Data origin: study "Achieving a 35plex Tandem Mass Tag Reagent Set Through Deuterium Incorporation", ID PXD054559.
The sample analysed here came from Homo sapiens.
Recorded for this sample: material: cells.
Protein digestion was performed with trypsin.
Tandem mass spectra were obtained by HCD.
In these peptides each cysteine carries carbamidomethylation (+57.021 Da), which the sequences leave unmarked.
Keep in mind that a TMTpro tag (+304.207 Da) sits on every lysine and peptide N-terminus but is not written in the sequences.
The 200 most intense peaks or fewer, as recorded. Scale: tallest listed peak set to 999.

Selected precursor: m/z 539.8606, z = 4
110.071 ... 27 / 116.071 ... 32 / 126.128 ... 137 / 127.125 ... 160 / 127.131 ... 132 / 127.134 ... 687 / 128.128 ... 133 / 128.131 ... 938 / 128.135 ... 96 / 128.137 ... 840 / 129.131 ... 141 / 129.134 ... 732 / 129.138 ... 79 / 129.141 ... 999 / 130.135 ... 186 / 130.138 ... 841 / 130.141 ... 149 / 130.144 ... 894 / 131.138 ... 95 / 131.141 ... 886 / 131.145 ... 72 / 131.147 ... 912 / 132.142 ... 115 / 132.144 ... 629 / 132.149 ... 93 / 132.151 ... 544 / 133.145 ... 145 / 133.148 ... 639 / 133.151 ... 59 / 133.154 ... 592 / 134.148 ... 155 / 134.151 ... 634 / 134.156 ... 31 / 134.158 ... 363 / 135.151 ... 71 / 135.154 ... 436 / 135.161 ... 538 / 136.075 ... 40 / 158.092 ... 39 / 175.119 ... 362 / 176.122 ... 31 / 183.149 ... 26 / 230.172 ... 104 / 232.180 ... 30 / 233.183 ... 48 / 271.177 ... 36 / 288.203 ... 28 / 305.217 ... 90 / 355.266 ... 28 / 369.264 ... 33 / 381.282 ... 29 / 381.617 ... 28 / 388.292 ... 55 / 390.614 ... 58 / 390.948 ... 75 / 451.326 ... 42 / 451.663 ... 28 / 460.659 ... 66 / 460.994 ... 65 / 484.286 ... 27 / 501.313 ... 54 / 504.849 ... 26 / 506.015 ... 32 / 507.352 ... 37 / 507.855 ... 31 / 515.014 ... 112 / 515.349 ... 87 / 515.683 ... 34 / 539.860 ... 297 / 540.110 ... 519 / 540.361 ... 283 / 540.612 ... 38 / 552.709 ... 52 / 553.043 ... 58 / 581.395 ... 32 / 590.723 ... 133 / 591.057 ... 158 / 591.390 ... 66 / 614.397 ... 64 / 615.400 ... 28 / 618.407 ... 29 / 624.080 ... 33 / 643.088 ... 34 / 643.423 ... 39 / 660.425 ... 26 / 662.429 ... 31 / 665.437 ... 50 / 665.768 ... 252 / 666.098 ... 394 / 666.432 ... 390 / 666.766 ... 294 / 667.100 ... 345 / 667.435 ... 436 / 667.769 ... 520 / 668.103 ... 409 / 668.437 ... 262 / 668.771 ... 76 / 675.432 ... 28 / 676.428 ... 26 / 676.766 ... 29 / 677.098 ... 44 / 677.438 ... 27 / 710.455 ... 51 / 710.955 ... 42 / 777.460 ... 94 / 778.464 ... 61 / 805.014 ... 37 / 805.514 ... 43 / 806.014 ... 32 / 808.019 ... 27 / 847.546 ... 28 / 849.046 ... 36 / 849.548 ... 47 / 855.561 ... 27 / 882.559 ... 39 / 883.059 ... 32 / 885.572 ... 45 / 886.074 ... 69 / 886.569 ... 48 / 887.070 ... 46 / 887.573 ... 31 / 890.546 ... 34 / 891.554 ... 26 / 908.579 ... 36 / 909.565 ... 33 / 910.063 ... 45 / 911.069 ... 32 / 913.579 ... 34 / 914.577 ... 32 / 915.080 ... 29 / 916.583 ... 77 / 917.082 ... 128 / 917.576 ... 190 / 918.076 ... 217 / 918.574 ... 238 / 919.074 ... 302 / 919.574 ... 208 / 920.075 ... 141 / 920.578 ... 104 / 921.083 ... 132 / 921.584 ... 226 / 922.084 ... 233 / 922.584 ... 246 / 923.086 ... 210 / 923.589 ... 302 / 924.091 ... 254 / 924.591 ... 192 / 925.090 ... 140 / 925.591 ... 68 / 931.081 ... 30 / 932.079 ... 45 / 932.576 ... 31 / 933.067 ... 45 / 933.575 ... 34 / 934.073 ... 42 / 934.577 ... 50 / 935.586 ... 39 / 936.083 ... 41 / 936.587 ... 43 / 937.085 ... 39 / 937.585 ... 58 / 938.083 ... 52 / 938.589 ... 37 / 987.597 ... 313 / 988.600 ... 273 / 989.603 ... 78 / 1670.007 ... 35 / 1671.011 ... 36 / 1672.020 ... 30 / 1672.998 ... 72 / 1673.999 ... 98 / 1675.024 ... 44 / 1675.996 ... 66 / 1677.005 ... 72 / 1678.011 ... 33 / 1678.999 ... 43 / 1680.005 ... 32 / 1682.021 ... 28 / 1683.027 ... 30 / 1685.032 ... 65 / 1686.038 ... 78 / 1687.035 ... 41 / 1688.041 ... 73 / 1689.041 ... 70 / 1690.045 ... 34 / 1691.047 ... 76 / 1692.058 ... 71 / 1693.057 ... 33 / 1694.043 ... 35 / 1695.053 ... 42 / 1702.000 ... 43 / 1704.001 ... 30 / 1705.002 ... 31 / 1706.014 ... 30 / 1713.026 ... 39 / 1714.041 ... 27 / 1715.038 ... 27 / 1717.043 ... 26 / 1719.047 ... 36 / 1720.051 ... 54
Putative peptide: KKPIYINVIR (0.99)
Elemental formula: C83[13C]21H177N19[15N]6O22
Explained intensity: 63%
Cleavages seen: 9 of 9
Taxon: Homo sapiens
Observed mass: 2155.413 Da
Residues the ladder does not order: none
Matched peaks: 129.141 = tag reporter | 128.131 = tag reporter | 131.147 = tag reporter | 130.144 = tag reporter | 131.141 = tag reporter | 130.138 = tag reporter | 128.137 = tag reporter | 129.134 = tag reporter | 127.134 = tag reporter | 133.148 = tag reporter | 134.151 = tag reporter | 132.144 = tag reporter | 133.154 = tag reporter | 132.151 = tag reporter | 135.161 = tag reporter | 540.110 = parent⁴⁺ 13C | 135.154 = tag reporter | 134.158 = tag reporter | 175.119 = y1 | 987.597 = y8 | 539.860 = parent⁴⁺ | 540.361 = parent⁴⁺ 13C2 | 988.600 = y8 13C | 130.135 = tag reporter | 127.125 = tag reporter | 591.057 = b7³⁺ 13C | 134.148 = tag reporter | 130.141 = tag reporter | 133.145 = tag reporter | 129.131 = tag reporter | 126.128 = tag reporter | 590.723 = b7³⁺ | 128.128 = tag reporter | 127.131 = tag reporter | 132.142 = tag reporter | 515.014 = b5³⁺ | 128.135 = tag reporter | 131.138 = tag reporter | 777.460 = y6 | 132.149 = tag reporter | 305.217 = tag ion | 515.349 = b5³⁺ 13C | 129.138 = tag reporter | 989.603 = y8 13C2 | 390.948 = b2³⁺ 13C | 131.145 = tag reporter | 135.151 = tag reporter | 886.074 = b7²⁺ 13C | 460.659 = b4³⁺ | 591.390 = b7³⁺ 13C2 | 460.994 = b4³⁺ 13C | 614.397 = y5 | 778.464 = y6 13C | 133.151 = tag reporter | 553.043 = b6³⁺ 13C | 390.614 = b2³⁺ | 501.313 = y4 | 552.709 = b6³⁺ | 710.455 = y9²⁺ | 886.569 = b7²⁺ 13C2 | 887.070 = b7²⁺ 13C3 | 885.572 = b7²⁺ | 710.955 = y9²⁺ 13C | 136.075 = imm(Y) | 158.092 = y1-NH3 | 540.612 = parent⁴⁺ 13C3 | 271.177 = y2-NH3 | 515.683 = b5³⁺ 13C2 | 890.546 = y7 | 369.264 = b1²⁺ | 134.156 = tag reporter | 176.122 = y1 13C | 615.400 = y5 13C | 288.203 = y2 | 484.286 = y4-NH3 | 891.554 = y7 13C